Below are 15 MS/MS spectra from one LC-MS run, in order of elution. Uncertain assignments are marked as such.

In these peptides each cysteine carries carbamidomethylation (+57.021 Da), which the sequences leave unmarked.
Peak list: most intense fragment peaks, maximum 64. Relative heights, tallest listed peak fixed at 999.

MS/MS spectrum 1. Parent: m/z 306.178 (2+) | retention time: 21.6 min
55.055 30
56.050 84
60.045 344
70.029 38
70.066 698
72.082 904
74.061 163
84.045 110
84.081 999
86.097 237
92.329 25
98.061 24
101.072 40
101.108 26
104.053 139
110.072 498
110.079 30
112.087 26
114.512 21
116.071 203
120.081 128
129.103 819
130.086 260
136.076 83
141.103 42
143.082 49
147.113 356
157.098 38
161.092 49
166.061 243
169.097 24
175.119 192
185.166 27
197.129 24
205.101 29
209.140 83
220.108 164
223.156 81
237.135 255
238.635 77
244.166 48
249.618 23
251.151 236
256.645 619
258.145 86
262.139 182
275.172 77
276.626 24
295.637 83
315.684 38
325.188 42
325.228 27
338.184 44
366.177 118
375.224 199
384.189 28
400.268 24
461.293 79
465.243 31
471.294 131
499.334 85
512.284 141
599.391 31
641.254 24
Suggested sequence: unknown

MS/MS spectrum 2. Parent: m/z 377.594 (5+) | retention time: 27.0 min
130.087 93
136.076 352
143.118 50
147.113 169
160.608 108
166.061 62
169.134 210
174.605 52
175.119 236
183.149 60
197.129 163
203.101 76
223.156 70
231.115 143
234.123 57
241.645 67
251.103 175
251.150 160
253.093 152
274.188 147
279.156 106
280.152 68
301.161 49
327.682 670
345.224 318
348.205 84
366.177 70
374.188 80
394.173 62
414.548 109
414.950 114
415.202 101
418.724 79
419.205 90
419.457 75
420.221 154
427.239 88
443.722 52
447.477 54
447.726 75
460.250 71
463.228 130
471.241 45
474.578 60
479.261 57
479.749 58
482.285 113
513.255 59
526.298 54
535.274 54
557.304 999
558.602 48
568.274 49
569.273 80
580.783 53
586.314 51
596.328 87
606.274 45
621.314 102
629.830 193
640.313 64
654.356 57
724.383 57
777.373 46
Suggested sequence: no reliable match

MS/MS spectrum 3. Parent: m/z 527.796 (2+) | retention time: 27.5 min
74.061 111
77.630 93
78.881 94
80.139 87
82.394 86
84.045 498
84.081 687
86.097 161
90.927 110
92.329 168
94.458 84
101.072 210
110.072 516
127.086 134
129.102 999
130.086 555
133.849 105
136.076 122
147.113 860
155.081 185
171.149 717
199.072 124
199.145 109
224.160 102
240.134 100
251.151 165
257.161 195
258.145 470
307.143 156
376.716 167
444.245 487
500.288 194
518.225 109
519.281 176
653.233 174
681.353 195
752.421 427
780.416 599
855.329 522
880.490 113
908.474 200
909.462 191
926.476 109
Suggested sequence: unknown

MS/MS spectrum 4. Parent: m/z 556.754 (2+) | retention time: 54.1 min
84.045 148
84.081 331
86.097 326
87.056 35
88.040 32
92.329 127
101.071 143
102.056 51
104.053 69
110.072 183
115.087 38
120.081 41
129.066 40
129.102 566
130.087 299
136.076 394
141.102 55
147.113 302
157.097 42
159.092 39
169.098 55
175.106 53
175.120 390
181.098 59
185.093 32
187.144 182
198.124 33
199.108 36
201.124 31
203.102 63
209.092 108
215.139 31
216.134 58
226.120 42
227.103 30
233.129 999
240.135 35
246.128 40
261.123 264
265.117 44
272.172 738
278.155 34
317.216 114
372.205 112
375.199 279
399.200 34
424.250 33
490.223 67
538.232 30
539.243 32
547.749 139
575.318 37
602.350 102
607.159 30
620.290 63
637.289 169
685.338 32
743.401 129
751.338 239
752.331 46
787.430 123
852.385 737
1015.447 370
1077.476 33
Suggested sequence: not identified

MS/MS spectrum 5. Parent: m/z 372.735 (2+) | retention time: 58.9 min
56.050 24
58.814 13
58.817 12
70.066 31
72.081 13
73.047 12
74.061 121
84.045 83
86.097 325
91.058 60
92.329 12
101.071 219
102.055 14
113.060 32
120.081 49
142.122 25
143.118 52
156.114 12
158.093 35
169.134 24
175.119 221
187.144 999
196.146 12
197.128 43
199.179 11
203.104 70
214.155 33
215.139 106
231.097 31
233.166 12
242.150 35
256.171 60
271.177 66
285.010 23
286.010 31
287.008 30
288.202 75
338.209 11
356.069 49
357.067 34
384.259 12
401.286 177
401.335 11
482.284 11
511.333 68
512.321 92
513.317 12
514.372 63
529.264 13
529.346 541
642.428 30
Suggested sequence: not identified

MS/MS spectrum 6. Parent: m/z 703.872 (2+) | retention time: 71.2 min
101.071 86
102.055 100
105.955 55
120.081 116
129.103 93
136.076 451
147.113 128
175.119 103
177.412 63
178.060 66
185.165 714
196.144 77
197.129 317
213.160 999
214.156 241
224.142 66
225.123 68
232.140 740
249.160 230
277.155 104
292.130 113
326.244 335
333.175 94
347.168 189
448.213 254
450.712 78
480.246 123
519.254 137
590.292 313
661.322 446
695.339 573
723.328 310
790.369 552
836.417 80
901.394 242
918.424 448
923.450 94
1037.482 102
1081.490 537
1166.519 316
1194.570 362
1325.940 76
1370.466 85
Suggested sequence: none found
Part of the spectrum fits: QLENSLNEFGEK (2+), giving 147.113 = y1, 333.175 = y3, 480.246 = y4, 723.328 = y6, 836.417 = y7, 923.450 = y8

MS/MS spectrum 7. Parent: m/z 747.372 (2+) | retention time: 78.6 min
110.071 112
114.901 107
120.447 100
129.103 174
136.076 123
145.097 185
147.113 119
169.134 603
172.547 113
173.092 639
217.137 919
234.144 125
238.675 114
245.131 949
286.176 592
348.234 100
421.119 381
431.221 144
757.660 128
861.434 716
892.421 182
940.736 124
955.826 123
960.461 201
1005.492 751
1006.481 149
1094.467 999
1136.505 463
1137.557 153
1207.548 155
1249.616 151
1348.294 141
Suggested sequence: unknown

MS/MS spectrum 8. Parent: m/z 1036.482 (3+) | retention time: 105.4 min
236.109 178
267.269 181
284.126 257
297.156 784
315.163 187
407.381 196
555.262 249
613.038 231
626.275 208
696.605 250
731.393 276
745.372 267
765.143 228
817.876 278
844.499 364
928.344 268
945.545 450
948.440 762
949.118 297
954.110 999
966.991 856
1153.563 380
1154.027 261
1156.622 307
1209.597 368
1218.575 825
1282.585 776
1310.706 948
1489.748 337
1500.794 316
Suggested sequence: unassigned

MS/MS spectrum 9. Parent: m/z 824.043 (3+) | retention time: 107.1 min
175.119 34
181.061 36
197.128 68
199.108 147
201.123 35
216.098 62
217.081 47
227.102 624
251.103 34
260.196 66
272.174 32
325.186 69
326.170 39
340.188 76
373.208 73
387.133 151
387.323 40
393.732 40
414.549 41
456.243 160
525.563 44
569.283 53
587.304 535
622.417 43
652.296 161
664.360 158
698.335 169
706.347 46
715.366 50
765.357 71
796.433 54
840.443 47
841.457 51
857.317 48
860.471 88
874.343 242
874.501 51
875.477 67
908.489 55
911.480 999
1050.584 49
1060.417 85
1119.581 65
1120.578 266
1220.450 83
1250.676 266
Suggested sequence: LDSEEGDGAWCPEIPVQPDDLK
Posterior probability: 0.90
Modifications: only the fixed ones; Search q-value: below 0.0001; Source protein: Discoidin domain-containing receptor 2 (Ddr2, Q62371); Residues: 63-84
Identified fragments: 260.196 = y2, 587.304 = y5, 715.366 = y6, 911.480 = y8, 456.243 = y8²⁺, 1250.676 = y11, 874.343 = b9, 1060.417 = b10, 1220.450 = b11, 569.283 = y5-H2O, 698.335 = y6-NH3, 201.123 = a2, 197.128 = internal PV, 199.108 = internal PE-CO, 217.081 = internal SE, 227.102 = internal PE, 325.186 = internal PVQ, 340.188 = internal PEI, 387.133 = internal CPE, 652.296 = internal PVQPDD, 664.360 = internal PEIPVQ

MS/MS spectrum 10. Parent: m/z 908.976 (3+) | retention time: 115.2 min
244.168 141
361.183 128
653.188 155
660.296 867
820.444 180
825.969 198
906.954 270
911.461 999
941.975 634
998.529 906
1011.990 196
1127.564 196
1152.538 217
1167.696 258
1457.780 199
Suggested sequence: no reliable match

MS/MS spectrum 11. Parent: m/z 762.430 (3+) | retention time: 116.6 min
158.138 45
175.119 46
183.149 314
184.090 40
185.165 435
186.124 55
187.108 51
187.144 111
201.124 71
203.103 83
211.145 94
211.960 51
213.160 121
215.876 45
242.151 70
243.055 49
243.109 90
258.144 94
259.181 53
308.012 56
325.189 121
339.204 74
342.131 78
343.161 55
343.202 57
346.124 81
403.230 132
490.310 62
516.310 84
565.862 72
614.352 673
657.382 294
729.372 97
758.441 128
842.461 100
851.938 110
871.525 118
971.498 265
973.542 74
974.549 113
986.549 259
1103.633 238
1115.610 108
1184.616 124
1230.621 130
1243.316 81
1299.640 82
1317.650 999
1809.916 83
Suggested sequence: unassigned

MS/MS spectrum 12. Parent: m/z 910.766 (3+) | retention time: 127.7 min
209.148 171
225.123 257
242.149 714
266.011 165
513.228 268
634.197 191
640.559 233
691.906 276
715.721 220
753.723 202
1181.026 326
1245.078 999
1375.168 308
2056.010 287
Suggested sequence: IGAQSHGDNSCGIEIVCKDMRNLR
Posterior probability: 0.60
Competing matches: anything else - 0.40
Identified fragments: 1181.026 = y20²⁺, 1245.078 = y21²⁺, 242.149 = b3

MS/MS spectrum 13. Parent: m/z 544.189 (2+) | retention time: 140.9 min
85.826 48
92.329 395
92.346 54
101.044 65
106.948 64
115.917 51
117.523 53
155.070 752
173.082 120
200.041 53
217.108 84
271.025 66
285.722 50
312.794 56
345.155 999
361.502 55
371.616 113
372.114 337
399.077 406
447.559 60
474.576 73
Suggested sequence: unassigned

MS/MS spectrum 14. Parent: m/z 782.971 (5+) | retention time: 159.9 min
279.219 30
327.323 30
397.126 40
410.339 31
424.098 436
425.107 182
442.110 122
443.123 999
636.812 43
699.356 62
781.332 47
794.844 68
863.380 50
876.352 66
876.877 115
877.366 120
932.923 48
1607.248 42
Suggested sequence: unassigned

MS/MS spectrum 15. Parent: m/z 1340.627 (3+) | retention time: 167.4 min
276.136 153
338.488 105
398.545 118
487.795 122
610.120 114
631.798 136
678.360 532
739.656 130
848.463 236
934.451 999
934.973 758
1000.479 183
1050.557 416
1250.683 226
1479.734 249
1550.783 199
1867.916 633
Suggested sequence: DNTPCLEDLNGFQELFQMPGYANDSLTTGISTMLAR
Posterior probability: 0.60
Competing matches: anything else - 0.40
Identified fragments: 678.360 = y6, 848.463 = y8, 1050.557 = y10, 1250.683 = y12, 1479.734 = y14, 1550.783 = y15, 1867.916 = y18, 934.451 = y18²⁺, 276.136 = internal FQ

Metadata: The sample was sourced from Mus musculus. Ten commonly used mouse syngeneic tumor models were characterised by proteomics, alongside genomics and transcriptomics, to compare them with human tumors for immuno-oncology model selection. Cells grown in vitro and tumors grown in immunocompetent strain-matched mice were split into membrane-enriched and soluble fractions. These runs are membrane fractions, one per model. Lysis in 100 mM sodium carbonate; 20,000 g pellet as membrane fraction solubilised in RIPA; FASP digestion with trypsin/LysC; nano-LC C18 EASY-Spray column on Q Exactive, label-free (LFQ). Digestion protease: trypsin. The mass spectrometer used was Q Exactive, with HCD as the fragmentation method.